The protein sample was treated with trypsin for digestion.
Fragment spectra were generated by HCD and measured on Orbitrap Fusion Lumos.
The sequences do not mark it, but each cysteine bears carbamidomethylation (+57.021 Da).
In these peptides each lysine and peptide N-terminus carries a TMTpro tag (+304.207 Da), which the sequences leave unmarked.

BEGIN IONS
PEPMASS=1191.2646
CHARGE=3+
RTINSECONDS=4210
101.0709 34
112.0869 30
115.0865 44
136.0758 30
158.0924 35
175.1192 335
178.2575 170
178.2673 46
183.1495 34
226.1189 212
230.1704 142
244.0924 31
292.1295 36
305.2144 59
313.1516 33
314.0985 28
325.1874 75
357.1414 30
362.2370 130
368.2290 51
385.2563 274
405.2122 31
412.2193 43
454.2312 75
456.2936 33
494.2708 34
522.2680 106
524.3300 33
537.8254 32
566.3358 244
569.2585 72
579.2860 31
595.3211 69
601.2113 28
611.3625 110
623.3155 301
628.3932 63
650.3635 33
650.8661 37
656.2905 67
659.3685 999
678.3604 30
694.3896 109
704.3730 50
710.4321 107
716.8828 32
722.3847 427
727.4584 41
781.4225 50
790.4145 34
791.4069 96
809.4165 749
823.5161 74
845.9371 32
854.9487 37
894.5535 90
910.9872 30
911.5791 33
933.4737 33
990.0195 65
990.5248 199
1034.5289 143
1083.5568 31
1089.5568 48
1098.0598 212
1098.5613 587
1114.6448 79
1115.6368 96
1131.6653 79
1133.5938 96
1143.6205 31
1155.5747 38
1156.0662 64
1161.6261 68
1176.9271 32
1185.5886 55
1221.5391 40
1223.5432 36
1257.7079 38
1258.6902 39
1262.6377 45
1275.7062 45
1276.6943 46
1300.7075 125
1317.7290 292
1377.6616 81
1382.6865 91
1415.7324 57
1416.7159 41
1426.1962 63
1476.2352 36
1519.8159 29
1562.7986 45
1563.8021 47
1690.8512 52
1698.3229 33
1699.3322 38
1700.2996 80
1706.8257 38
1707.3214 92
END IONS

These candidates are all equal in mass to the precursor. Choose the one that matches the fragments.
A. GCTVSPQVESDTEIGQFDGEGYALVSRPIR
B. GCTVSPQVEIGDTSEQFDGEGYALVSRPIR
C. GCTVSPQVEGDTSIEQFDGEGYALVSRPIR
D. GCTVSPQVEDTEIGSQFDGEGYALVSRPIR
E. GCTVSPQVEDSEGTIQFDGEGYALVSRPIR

E
Count the b and y ions that match: 23 for A, 23 for B, 23 for C, 25 for D and 27 for E.

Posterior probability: 0.99
Annotated peaks: 101.0709 (imm. Q), 112.0869 (imm. R-NH3), 136.0758 (imm. Y), 158.0924 (y1-NH3), 175.1192 (y1), 226.1189 (int. PQ), 244.0924 (int. GEG), 292.1295 (int. GYA), 305.2144 (whole tag), 313.1516 (int. SPQ), 325.1874 (int. PQV), 362.2370 (b1), 368.2290 (y3-NH3), 385.2563 (y3), 405.2122 (int. GYAL), 412.2193 (int. VSPQ), 454.2312 (int. PQVE), 456.2936 (y8^2), 494.2708 (a2), 522.2680 (b2), 524.3300 (y4-NH3), 537.8254 (y9^2), 566.3358 (y10^2), 569.2585 (int. PQVED), 595.3211 (a3), 611.3625 (y5-NH3), 623.3155 (b3), 628.3932 (y5), 650.3635 (y12-H2O^2), 650.8661 (y12-H2O^2+i), 656.2905 (int. PQVEDS), 659.3685 (y12^2), 694.3896 (a4), 704.3730 (b4-H2O), 710.4321 (y6-NH3), 716.8828 (y13^2), 722.3847 (b4), 727.4584 (y6), 781.4225 (a5), 790.4145 (y14^2), 791.4069 (b5-H2O), 809.4165 (b5), 823.5161 (y7-NH3), 845.9371 (y15-NH3^2), 894.5535 (y8-NH3), 910.9872 (y16^2), 911.5791 (y8), 990.0195 (y18^2), 1034.5289 (b7), 1089.5568 (y20-NH3^2), 1098.0598 (y20^2), 1114.6448 (y10-NH3), 1131.6653 (y10), 1133.5938 (b8), 1155.5747 (y21^2), 1156.0662 (y21^2+i), 1185.5886 (parent-NH3^3), 1262.6377 (b9), 1300.7075 (y12-NH3), 1317.7290 (y12), 1377.6616 (b10), 1415.7324 (y13-NH3), 1562.7986 (y14-NH3), 1563.8021 (y14-NH3+i), 1690.8512 (y15-NH3), 1699.3322 (b29^2)